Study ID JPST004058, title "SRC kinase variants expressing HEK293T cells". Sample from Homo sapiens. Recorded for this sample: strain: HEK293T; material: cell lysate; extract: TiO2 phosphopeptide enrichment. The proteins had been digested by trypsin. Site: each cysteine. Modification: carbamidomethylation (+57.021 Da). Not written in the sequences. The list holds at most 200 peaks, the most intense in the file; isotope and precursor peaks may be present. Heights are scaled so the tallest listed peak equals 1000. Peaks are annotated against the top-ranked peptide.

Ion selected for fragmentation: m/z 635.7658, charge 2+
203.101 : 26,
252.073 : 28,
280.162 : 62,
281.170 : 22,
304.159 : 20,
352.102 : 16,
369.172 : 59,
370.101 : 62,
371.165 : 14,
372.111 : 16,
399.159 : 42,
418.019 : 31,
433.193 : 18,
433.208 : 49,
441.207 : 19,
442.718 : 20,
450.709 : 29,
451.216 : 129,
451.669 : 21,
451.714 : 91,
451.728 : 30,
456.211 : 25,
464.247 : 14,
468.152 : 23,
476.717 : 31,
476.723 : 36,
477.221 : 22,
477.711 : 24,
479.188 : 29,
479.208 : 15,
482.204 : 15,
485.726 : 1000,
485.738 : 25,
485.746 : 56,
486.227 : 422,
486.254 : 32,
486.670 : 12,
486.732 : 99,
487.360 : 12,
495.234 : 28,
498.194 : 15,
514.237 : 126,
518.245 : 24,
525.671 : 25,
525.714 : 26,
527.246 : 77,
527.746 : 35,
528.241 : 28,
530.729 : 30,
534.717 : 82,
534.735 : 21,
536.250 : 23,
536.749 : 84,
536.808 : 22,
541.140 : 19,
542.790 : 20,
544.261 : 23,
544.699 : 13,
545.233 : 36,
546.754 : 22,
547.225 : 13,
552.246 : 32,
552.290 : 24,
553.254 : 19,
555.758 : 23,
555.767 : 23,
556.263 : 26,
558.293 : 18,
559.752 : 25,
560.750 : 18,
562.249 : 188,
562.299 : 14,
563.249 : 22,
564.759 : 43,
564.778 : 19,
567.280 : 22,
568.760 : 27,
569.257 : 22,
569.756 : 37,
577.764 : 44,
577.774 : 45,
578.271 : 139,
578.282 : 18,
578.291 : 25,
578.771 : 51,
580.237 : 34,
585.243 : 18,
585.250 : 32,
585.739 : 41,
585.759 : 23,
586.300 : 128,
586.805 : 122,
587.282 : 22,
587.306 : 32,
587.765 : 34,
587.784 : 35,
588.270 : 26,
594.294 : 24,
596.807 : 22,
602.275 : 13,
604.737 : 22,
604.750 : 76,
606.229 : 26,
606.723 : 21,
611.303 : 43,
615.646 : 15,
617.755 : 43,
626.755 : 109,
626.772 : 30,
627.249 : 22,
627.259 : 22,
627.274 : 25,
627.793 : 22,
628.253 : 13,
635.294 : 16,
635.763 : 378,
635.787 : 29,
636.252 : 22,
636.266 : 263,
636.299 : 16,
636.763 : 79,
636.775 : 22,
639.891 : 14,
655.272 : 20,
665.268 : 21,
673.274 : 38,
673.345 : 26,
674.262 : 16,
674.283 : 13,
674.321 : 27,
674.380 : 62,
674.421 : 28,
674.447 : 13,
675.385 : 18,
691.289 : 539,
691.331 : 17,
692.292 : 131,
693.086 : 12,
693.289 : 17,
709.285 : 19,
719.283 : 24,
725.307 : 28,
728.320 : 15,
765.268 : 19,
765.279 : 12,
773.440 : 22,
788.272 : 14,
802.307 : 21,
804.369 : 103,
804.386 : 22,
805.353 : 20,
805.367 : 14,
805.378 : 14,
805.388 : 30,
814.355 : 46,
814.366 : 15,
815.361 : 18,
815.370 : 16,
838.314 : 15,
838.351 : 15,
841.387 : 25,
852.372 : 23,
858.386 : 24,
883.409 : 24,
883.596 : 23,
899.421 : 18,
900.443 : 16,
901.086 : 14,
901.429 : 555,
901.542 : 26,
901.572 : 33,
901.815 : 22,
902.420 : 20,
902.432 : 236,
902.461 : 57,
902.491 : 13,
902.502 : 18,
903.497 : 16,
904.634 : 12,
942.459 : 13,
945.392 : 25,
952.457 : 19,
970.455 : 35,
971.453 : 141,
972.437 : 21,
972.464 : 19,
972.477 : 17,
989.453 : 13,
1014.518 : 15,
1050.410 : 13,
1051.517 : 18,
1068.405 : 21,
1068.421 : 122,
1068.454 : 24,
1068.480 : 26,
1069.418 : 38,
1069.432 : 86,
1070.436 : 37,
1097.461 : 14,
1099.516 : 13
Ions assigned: 304.159 (y2 +ER) | 433.208 (y3 +E) | 562.249 (y4 +E) | 691.289 (y5 +E) | 804.369 (y6 +L) | 901.429 (y7 +P) | 451.216 (y7²⁺) | 1068.421 (y8 +S[Phospho]) | 534.717 (y8²⁺) | 585.250 (y9²⁺ +T) | 203.101 (b2 +TT) | 370.101 (b3 +S[Phospho]) | 580.237 (b5 +PL) | 709.285 (b6 +E) | 838.314 (b7 +E) | 673.274 (y5-H2O) | 674.262 (y5-NH3) | 883.409 (y7-H2O) | 970.455 (y8-H3PO4) | 1050.410 (y8-H2O) | 485.726 (y8-H3PO4²⁺) | 525.714 (y8-H2O²⁺) | 536.250 (y9-H3PO4²⁺) | 369.172 (b4-H3PO4) | 611.303 (b6-H3PO4) | 552.246 (a5) | 626.755 (precursor-H2O²⁺) | 627.249 (precursor-NH3²⁺) | 635.763 (precursor²⁺) | 479.188 (internal TS[Phospho]PL) | 451.714 (y7²⁺+i) | 486.227 (y8-H3PO4²⁺+i) | 486.732 (y8-H3PO4²⁺+2i) | 553.254 (a5+i) | 563.249 (y4+i) | 627.259 (precursor-H2O²⁺+i) | 636.266 (precursor²⁺+i) | 636.763 (precursor²⁺+2i) | 674.283 (y5-H2O+i) | 692.292 (y5+i) | 693.289 (y5+2i) | 805.367 (y6+i) | 1069.418 (y8+i)
Proposed sequence: TTS[Phospho]PLEEEER
Estimated confidence: 99%
Alternative assignments: nothing close
Modifications: phosphorylation on S3; Monoisotopic mass: 1269.5126 Da; Share of listed intensity explained: 52%; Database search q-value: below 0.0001; Source protein: Apoptotic chromatin condensation inducer in the nucleus (ACIN1, Q9UKV3); Location: 363-372; Species: Homo sapiens; Residues the ladder does not order: E9-R10